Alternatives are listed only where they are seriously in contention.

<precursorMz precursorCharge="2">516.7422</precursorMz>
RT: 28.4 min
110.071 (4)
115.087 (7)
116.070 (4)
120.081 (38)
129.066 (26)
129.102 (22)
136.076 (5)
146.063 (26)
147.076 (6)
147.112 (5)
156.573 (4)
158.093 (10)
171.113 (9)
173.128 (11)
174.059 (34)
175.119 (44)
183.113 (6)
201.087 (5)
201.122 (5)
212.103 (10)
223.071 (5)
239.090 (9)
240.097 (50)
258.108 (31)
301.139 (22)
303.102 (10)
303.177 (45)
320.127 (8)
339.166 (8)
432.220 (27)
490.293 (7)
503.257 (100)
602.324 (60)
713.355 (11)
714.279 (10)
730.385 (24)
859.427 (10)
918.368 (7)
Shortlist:
* (+42.01)-MEQVAEGAR (99%)
Modifications: acetylation on the N-terminus
Elemental formula: C41H69N13O16S
Calculated monoisotopic mass: 1031.4706 Da
Precursor error: -0.7 ppm
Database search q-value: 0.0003
Source protein: M-phase phosphoprotein 8 (MPHOSPH8, Q99549)
Residues: 1-9
Residues whose order the peaks leave open: G7-A8
Peak identities: 129.07 GA internal, 146.06 a1, 158.09 y1-NH3, 171.11 VA internal, 174.06 b1, 175.12 y1, 201.09 AE internal, 240.10 EQ-H2O internal, 258.11 EQ internal, 303.10 b2, 303.18 y3, 432.22 y4, 503.26 y5, 602.32 y6, 713.36 y7-NH3, 730.39 y7, 859.43 y8

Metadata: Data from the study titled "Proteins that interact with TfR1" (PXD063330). Sampled organism(s): Homo sapiens. Anti-Flag immunoprecipitation from Flag-TfR1 stably transfected cells; proteins separated on silver-stained gel, excised, destained, reduced (DTT), alkylated (iodoacetamide), trypsin digested overnight; nanoLC-MS/MS on Q Exactive. The digest was prepared with trypsin. Mass spectrometer Q Exactive, fragmentation HCD.